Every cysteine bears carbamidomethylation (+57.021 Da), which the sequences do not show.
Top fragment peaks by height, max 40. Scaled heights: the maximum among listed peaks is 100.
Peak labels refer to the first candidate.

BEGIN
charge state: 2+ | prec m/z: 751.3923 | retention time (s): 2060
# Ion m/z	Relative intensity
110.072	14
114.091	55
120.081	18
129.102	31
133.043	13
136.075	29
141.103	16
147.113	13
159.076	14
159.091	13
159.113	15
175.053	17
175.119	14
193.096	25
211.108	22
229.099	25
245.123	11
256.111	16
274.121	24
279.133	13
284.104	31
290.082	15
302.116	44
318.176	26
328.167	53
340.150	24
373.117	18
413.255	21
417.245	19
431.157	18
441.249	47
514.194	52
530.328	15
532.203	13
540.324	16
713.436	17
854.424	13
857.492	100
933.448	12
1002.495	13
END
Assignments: y1 at 147.113; y3 at 318.176; y4 at 417.245; y5 at 530.328; y8 at 857.492; b2 at 302.116; b3 at 431.157; b4 at 532.203; y1-H2O at 129.102; b2-H2O at 284.104; b4-H2O at 514.194; a1 at 114.091; a2 at 274.121; int PM at 229.099; int CE at 290.082; int PMV at 328.167; int IPMV at 441.249; int PMVLV at 540.324; immonium C(cam) at 133.043
Candidate: [+42.0106]-VCETIPMVLVGNK (90%)
Elemental formula: C65H112N16O20S2; Theoretical neutral mass: 1500.7680 Da; Mass error: +1.3 ppm; Explained intensity: 63%; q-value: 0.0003; From protein: GTP-binding nuclear protein Ran (P38545); Protein positions: 110-122; Taxon: Plasmodium falciparum; Precursor neutral mass: 1500.770 Da; Order taken from the database: V1-C2, P6-V8, G11-N12

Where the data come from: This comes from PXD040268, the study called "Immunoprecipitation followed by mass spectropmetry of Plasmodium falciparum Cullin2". Taxon: Plasmodium falciparum 3D7. Recorded for this sample: material: asexual blood-stage parasites (saponin-isolated); extract: anti-HA immunoprecipitate. Proteins were proteolysed with trypsin. Measured on Q Exactive HF (HCD).